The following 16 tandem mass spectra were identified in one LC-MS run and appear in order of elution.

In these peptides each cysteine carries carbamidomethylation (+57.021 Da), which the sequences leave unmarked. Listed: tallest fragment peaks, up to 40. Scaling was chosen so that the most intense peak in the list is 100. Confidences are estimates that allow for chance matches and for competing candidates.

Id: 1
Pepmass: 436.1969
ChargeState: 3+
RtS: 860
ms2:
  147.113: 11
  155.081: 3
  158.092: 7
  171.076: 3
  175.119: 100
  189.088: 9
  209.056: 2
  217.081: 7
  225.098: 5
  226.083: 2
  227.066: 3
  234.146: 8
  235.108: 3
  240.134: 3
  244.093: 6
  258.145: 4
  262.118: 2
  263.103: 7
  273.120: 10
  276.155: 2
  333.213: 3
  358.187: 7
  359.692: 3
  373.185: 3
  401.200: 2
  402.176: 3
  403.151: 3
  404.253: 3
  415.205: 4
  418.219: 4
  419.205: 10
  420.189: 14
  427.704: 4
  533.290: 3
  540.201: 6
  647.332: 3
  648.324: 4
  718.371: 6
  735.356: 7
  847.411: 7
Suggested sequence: DQSEEANEKEK
Confidence: 99%
Theoretical neutral mass: 1305.5685 Da; Bond coverage: 8 of 10; Order not fixed by the main ion series: D1-Q2, S3-E4
Matched peaks: y1 (147.113) | b2-H2O (226.083) | b2-NH3 (227.066) | b2 (244.093) | y2-H2O (258.145) | y2 (276.155) | y6²⁺ (359.692) | y3 (404.253) | y7-H2O²⁺ (415.205) | y4 (533.290) | y5 (647.332) | y6 (718.371) | y7 (847.411)

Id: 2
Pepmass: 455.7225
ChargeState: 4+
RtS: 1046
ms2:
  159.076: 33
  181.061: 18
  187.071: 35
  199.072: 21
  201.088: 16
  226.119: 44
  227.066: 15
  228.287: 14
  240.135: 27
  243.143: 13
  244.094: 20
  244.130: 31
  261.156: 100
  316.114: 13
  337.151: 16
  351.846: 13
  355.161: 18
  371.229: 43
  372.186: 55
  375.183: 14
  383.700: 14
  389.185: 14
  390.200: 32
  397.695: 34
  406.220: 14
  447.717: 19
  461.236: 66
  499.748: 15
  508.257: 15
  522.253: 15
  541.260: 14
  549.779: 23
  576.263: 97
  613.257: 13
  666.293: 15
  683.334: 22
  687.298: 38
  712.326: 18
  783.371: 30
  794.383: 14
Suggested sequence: KEIKDQSEGTQDAENK
Confidence: 90%
Theoretical neutral mass: 1818.8595 Da; Bond coverage: 6 of 15; Taxon: Bombyx mori; Order not fixed by the main ion series: K1-I3, K4-G9, T10-Q11, N15-K16
Matched peaks: int. GT (159.076) | int. EG (187.071) | int. AE (201.088) | b2-H2O (240.135) | y2-H2O (243.143) | int. DQ (244.094) | y2-NH3 (244.130) | y2 (261.156) | int. DAE (316.114) | b3 (371.229) | y3-H2O (372.186) | y3 (390.200) | b7-H2O²⁺ (406.220) | y4 (461.236) | b9-NH3²⁺ (499.748) | b9²⁺ (508.257) | b10-H2O²⁺ (549.779) | y5 (576.263) | y6-NH3 (687.298)

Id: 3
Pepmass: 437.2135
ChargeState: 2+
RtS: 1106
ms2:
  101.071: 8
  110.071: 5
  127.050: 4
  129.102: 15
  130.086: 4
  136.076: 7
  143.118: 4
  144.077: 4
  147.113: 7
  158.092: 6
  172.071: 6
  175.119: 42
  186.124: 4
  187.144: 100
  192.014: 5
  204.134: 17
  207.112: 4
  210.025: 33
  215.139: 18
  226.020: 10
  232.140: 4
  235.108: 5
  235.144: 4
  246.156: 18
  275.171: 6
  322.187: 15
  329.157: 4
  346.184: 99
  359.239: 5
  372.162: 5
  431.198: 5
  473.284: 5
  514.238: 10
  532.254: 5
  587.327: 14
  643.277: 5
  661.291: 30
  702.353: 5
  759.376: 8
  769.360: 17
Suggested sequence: NGDNNIAR
Confidence: 99%
Theoretical neutral mass: 872.4100 Da; Bond coverage: 7 of 7; Order not fixed by the main ion series: none
Matched peaks: a2 (144.077) | y1-NH3 (158.092) | b2 (172.071) | y1 (175.119) | y2 (246.156) | y3 (359.239) | y4 (473.284) | y5 (587.327) | y6 (702.353) | y7 (759.376)

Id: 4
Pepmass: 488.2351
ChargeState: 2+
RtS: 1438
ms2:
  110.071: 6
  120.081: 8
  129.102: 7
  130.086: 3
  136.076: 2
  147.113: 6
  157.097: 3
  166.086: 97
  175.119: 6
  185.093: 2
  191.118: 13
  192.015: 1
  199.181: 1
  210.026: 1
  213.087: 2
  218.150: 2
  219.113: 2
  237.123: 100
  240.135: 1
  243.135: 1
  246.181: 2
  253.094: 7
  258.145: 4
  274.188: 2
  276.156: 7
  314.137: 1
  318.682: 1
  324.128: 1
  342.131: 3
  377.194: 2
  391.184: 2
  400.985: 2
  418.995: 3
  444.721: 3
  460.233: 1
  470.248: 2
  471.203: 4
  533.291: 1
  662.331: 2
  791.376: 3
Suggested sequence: SPEETDVAK
Confidence: 90%
Theoretical neutral mass: 974.4557 Da; Bond coverage: 6 of 8; Order not fixed by the main ion series: T5-V7
Matched peaks: y1-H2O (129.102) | y1-NH3 (130.086) | y1 (147.113) | a2 (157.097) | b2 (185.093) | y2 (218.150) | y5-H2O²⁺ (258.145) | b3 (314.137) | y8²⁺ (444.721) | y5 (533.291) | y6 (662.331) | y7 (791.376)

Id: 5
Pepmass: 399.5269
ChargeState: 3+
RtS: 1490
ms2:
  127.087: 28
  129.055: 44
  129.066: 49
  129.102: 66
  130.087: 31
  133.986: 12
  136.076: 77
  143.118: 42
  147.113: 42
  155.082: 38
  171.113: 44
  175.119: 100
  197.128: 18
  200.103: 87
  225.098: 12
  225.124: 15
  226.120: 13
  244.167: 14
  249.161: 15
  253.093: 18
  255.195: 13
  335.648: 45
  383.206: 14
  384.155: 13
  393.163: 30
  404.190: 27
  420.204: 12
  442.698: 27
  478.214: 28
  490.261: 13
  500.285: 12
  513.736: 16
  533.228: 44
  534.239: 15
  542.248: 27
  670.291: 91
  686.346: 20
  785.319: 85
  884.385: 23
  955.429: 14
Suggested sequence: LGAAVDHENDR
Confidence: 99%
Theoretical neutral mass: 1195.5582 Da; Bond coverage: 9 of 10; Taxon: Bombyx mori; Order not fixed by the main ion series: N9-D10
Matched peaks: int. GA (129.066) | a2 (143.118) | b2 (171.113) | y1 (175.119) | int. GAA (200.103) | int. DH-CO (225.098) | int. DH (253.093) | y5²⁺ (335.648) | y6-H2O²⁺ (384.155) | y6²⁺ (393.163) | y3 (404.190) | y7²⁺ (442.698) | y8²⁺ (478.214) | y9²⁺ (513.736) | y4 (533.228) | y10²⁺ (542.248) | y5 (670.291) | y6 (785.319) | y7 (884.385) | y8 (955.429)

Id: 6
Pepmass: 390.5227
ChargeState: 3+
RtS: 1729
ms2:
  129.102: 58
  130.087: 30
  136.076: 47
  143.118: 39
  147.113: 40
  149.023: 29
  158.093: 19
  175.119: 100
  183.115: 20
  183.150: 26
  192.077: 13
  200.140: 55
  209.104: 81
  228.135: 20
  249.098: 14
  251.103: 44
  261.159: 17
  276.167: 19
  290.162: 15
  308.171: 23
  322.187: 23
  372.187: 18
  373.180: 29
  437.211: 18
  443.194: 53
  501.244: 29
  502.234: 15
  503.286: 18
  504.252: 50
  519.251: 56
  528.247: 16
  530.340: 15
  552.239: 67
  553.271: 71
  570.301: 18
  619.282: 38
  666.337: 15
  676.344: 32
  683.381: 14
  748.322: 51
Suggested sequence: AHIDDVENTR
Confidence: 99%
Theoretical neutral mass: 1168.5473 Da; Bond coverage: 7 of 9; Order not fixed by the main ion series: A1-H2, E7-N8
Matched peaks: y1-NH3 (158.093) | y1 (175.119) | b2 (209.104) | y2 (276.167) | b3 (322.187) | y3-NH3 (373.180) | b4 (437.211) | y4-H2O (501.244) | y4 (519.251) | b5 (552.239)

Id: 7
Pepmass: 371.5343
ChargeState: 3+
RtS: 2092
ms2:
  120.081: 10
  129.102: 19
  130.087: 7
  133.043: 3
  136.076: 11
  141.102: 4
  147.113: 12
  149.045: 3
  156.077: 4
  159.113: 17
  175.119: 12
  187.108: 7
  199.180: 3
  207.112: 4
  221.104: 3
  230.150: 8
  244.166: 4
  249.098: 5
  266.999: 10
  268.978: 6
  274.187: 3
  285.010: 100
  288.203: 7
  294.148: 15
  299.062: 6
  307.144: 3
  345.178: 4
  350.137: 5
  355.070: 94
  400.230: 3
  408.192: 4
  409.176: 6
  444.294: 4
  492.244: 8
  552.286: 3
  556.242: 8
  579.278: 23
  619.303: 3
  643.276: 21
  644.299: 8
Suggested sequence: IQHVQVTCK
Confidence: 90%
Theoretical neutral mass: 1111.5808 Da; Bond coverage: 3 of 8; Order not fixed by the main ion series: I1-V6
Matched peaks: y1-H2O (129.102) | y1-NH3 (130.087) | immonium C(cam) (133.043) | y1 (147.113) | y2 (307.144) | y3 (408.192)

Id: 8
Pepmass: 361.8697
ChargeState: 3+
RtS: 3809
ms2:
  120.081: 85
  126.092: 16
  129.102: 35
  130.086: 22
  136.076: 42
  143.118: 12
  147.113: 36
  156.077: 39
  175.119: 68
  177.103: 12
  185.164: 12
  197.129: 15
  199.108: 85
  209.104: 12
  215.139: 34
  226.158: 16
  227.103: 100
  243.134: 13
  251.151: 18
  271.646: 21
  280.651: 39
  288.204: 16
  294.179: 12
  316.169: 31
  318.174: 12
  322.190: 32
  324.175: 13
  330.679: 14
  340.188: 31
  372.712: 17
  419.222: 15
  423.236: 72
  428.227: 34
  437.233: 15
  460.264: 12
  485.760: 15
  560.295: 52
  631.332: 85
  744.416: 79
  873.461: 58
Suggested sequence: LPELAHTFR
Confidence: 99%
Theoretical neutral mass: 1082.5873 Da; Bond coverage: 8 of 8; Taxon: Bombyx mori; Order not fixed by the main ion series: none
Matched peaks: immonium F (120.081) | y1 (175.119) | int. PE-CO (199.108) | int. AH (209.104) | int. EL-CO (215.139) | int. PE (227.103) | int. EL (243.134) | y4-H2O²⁺ (271.646) | y4²⁺ (280.651) | y5²⁺ (316.169) | y2 (322.190) | y8³⁺ (324.175) | b3 (340.188) | y6²⁺ (372.712) | y3 (423.236) | y7-H2O²⁺ (428.227) | y7²⁺ (437.233) | y8²⁺ (485.760) | y4 (560.295) | y5 (631.332) | y6 (744.416) | y7 (873.461)

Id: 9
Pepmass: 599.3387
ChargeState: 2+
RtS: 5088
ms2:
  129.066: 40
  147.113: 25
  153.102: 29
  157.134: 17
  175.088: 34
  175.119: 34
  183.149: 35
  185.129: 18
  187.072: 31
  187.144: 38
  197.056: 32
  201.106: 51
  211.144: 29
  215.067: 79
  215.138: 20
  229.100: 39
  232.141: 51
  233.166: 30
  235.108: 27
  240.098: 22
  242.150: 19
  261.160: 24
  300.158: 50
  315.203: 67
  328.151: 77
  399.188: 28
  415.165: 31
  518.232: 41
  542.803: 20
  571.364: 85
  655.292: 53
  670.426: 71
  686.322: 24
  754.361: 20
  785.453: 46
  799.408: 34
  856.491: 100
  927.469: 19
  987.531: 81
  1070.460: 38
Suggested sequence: LPMADVPTVVR
Confidence: 99%
Theoretical neutral mass: 1196.6587 Da; Bond coverage: 5 of 10; Order not fixed by the main ion series: L1-P2, V6-V10
Matched peaks: y1 (175.119) | a2 (183.149) | b2 (211.144) | int. PMAD (415.165) | y6 (670.426) | y7 (785.453) | y8 (856.491) | y9 (987.531)

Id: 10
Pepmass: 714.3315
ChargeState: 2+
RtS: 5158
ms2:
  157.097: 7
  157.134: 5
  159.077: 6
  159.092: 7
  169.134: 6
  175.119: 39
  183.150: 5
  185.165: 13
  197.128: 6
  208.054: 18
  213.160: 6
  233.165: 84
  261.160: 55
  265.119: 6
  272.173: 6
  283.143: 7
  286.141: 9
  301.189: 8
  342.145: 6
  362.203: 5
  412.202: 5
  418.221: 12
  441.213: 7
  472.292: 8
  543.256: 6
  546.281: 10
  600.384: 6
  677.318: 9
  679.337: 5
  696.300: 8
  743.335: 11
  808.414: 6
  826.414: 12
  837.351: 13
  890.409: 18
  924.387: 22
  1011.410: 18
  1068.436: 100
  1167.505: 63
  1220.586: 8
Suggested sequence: FLVGSSCMQGWR
Confidence: 99%
Theoretical neutral mass: 1426.6486 Da; Bond coverage: 9 of 11; Taxon: Bombyx mori; Order not fixed by the main ion series: F1-L2, G10-W11
Matched peaks: int. VG (157.097) | immonium W (159.092) | y1 (175.119) | int. LV-CO (185.165) | int. LV (213.160) | a2 (233.165) | b2 (261.160) | y3 (418.221) | y4 (546.281) | y5 (677.318) | y6 (837.351) | y7 (924.387) | y8 (1011.410) | y9 (1068.436) | y10 (1167.505)

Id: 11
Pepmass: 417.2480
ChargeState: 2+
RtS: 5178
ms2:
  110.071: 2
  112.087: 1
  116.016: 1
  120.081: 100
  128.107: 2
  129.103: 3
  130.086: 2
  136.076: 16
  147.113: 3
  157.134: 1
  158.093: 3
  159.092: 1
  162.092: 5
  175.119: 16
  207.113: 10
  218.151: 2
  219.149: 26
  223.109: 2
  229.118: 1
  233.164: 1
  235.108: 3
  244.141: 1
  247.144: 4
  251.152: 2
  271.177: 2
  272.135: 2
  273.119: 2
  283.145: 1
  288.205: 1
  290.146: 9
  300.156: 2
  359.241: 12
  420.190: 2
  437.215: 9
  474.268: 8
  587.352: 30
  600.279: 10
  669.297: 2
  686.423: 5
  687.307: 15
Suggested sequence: FVLDALR
Confidence: 99%
Theoretical neutral mass: 832.4807 Da; Bond coverage: 6 of 6; Order not fixed by the main ion series: none
Matched peaks: immonium R-NH3 (112.087) | immonium F (120.081) | y1-NH3 (158.093) | y1 (175.119) | a2 (219.149) | int. LD (229.118) | b2 (247.144) | y2-NH3 (271.177) | y2 (288.205) | int. LDA (300.156) | y3 (359.241) | y4 (474.268) | y5 (587.352) | y6 (686.423)

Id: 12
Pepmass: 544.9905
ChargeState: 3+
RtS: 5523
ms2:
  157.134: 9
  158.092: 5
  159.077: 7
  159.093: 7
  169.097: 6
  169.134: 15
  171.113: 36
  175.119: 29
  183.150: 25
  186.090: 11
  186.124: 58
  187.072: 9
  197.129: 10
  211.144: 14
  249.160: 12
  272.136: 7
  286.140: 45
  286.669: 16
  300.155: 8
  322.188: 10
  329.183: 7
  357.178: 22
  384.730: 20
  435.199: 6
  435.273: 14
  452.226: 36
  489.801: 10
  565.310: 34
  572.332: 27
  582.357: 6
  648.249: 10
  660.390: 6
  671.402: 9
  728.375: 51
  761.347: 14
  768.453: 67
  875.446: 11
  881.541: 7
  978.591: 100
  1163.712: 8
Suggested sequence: GLDAIGKPLPVHLFR
Confidence: 99%
Theoretical neutral mass: 1631.9511 Da; Bond coverage: 12 of 14; Taxon: Bombyx mori; Order not fixed by the main ion series: G1-L2, G6-K7
Matched peaks: y1-NH3 (158.092) | int. DA-CO (159.077) | int. PV-CO (169.134) | b2 (171.113) | y1 (175.119) | int. PL-CO (183.150) | int. GK (186.124) | int. DA (187.072) | int. PV (197.129) | int. PL (211.144) | b3 (286.140) | y4²⁺ (286.669) | int. LDA (300.155) | y2 (322.188) | a4 (329.183) | b4 (357.178) | y6²⁺ (384.730) | y3 (435.273) | y8²⁺ (489.801) | y4 (572.332) | y10²⁺ (582.357) | y5 (671.402) | y6 (768.453) | y7 (881.541) | y8 (978.591) | y10 (1163.712)

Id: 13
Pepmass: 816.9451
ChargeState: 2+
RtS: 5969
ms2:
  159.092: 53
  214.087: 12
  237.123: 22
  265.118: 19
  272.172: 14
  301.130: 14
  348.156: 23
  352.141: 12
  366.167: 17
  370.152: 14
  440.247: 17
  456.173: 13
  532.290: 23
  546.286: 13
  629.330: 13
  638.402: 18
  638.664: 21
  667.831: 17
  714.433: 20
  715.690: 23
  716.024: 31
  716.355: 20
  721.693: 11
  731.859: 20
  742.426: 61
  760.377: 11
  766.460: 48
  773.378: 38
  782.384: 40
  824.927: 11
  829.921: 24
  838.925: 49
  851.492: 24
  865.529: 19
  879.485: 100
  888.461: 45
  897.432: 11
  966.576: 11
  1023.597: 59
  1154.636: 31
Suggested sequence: TYTLMGTVGAPGLVPR
Confidence: 99%
Theoretical neutral mass: 1631.8705 Da; Bond coverage: 9 of 15; Order not fixed by the main ion series: T1-Y2, G9-A10, P11-V14, P15-R16
Matched peaks: a2 (237.123) | b2 (265.118) | y2 (272.172) | b3-H2O (348.156) | b3 (366.167) | y6 (638.402) | y8 (766.460) | y9 (865.529) | y10 (966.576) | y11 (1023.597) | y12 (1154.636)

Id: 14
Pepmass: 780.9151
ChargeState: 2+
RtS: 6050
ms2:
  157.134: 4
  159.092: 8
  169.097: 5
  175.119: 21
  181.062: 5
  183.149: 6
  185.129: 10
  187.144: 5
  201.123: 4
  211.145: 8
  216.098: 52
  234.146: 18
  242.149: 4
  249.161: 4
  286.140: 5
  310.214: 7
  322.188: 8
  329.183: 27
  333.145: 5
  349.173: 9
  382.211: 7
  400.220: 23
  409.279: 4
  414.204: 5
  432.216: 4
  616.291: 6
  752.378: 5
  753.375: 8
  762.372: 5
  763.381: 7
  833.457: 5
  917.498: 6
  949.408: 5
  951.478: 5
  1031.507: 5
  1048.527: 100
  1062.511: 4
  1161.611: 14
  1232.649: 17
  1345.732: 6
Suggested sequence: SQIALPAQGMIEFR
Confidence: 99%
Theoretical neutral mass: 1559.8130 Da; Bond coverage: 8 of 13; Order not fixed by the main ion series: S1-Q2, A7-Q8, G9-E12
Matched peaks: int. IA-CO (157.134) | int. PA (169.097) | y1 (175.119) | int. LP-CO (183.149) | int. IA (185.129) | int. LP (211.145) | b2 (216.098) | int. QI (242.149) | y2 (322.188) | b3 (329.183) | b4-H2O (382.211) | b4 (400.220) | y6 (752.378) | y8 (951.478) | y9-NH3 (1031.507) | y9 (1048.527) | y10 (1161.611) | y11 (1232.649) | y12 (1345.732)

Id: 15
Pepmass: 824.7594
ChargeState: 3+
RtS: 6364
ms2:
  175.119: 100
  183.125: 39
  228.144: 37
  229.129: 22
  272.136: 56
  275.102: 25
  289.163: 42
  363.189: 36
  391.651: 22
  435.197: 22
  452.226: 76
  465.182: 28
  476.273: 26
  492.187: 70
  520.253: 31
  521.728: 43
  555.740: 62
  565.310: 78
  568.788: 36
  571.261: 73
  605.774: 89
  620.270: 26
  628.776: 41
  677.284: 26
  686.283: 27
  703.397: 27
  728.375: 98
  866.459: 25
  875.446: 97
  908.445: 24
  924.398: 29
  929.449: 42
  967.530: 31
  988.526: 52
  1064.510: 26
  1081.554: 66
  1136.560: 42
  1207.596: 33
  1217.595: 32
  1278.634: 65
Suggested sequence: VSIGIHGEDIDAAINTYNLLSEK
Confidence: 90%
Theoretical neutral mass: 2471.2544 Da; Bond coverage: 9 of 22; Taxon: Bombyx mori; Order not fixed by the main ion series: V1-D9, I10-D11, N15-T16, N18-L19, S21-K23
Matched peaks: y3 (363.189) | y4 (476.273) | b11²⁺ (568.788) | y6 (703.397) | y7 (866.459) | b9 (908.445) | y9-NH3 (1064.510) | y9 (1081.554) | b11 (1136.560) | b12 (1207.596) | b13 (1278.634)

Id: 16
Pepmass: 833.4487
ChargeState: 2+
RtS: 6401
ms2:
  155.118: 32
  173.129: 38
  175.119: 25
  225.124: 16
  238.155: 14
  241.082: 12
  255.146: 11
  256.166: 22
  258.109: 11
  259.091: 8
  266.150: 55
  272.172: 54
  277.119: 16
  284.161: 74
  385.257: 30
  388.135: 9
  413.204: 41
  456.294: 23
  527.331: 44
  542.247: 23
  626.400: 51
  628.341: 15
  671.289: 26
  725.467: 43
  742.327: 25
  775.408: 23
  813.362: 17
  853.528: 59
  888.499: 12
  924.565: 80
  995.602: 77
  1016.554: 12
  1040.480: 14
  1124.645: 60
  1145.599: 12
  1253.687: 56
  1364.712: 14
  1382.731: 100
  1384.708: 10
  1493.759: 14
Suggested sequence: (pyro)-QKAPLEQIFGPEIGR
Confidence: 90%
Theoretical neutral mass: 1664.8886 Da; Bond coverage: 6 of 14; Order not fixed by the main ion series: Q1-L5, G10-G14
Matched peaks: y1 (175.119) | y6 (628.341) | y7 (775.408) | y8 (888.499) | y9 (1016.554) | y10 (1145.599)

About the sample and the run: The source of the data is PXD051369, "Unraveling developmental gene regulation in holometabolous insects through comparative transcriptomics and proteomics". The sample material stems from Bombyx mori. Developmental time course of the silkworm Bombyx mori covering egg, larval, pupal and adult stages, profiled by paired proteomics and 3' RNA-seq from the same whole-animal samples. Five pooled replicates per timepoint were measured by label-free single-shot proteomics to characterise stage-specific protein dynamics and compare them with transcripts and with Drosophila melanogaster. Conditions of this sample: material: whole animal; time: egg, freshly laid (white); stage: egg. Peptides were produced with trypsin as the protease. These are HCD spectra acquired on Orbitrap Exploris 480.